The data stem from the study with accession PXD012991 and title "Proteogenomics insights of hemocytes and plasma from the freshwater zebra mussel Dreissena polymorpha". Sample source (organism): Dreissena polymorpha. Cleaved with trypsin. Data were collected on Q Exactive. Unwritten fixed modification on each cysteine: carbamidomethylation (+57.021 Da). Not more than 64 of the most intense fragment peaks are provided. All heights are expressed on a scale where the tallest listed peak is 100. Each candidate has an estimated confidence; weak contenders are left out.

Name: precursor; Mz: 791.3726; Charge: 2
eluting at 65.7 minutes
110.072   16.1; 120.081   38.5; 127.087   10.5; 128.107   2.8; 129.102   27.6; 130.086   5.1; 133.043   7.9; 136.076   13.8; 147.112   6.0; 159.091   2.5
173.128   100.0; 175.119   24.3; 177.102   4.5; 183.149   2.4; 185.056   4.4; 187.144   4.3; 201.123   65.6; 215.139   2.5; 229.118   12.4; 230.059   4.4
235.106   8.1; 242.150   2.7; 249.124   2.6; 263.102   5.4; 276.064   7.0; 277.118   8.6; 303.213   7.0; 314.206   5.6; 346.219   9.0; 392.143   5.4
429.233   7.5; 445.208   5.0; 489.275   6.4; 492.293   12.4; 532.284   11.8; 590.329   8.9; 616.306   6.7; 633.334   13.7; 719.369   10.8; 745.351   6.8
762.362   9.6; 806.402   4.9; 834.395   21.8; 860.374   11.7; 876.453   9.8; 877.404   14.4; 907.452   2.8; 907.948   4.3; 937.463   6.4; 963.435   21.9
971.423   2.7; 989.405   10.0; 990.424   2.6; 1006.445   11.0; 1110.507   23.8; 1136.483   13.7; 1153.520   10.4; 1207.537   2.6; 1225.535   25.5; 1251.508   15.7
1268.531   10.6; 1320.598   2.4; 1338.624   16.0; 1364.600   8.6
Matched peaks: immonium F = 120.081; a2+ = 173.128; y1+ = 175.119; b2+ = 201.123; int(LD) = 229.118; int(DF-CO) = 235.106; int(FE-CO) = 249.124; int(DF) = 263.102; int(FE) = 277.118; b3+ = 314.206; y2+ = 346.219; int(DFE) = 392.143; b4+ = 429.233; y4+ = 532.284; y5-NH3+ = 616.306; y5+ = 633.334; y6-NH3+ = 745.351; y6+ = 762.362; y7-NH3+ = 860.374; y7+ = 877.404; y8-NH3+ = 989.405; y8+ = 1006.445; y9-NH3+ = 1136.483; y9+ = 1153.520; y10-NH3+ = 1251.508; y10+ = 1268.531; y11-NH3+ = 1364.600
Peptide matches:
1) SILDFEDETGEK[Carbamyl]R (85%)
Mods: carbamylation on K12; Molecular formula: C66H104N18O27; Theoretical neutral mass: 1580.7318 Da; Explained intensity: 58%; Bond coverage: 10 of 12; Neutral mass: 1580.731 Da